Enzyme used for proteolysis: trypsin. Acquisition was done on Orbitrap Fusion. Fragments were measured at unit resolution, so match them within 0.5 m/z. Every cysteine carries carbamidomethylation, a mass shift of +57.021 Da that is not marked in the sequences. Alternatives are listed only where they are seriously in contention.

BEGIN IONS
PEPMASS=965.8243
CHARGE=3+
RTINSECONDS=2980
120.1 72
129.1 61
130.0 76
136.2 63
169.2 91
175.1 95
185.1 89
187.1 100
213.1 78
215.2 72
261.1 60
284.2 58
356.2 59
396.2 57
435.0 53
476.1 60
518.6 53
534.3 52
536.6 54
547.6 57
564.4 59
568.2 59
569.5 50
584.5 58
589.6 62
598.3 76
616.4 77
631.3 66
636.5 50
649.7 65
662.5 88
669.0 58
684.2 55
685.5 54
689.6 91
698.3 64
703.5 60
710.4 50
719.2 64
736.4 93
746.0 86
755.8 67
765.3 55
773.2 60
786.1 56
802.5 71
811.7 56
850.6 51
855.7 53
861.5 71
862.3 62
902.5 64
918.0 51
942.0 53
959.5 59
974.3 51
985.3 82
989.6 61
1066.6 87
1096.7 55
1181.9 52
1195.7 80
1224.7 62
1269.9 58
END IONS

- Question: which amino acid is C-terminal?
  That is lysine (K).

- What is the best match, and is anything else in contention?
  #1 AIVLHSDNTDEVTLYGTTYVSELLNK (99%)

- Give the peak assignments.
  261.1 -> y2; 616.4 -> y5; 703.5 -> y6; 802.5 -> y7; 1224.7 -> y11; 185.1 -> b2; 284.2 -> b3; 736.4 -> b7; 1195.7 -> b11; 598.3 -> b11++; 698.3 -> b13++; 129.1 -> y1-H2O; 356.2 -> y3-H2O; 1066.6 -> y9 or b10; 136.2 -> imm. Y

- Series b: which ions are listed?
  b2, b3, b7, b11 and b13.

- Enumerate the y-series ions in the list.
  y2, y5, y6, y7 and y11.

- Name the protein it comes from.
  Anthranilate phosphoribosyltransferase (trpD, P57367), residues 214 to 239.

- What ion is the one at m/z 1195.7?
  The signal at m/z 1195.7 corresponds to b11, namely the first 11 residues (AIVLHSDNTDE), charge 1+.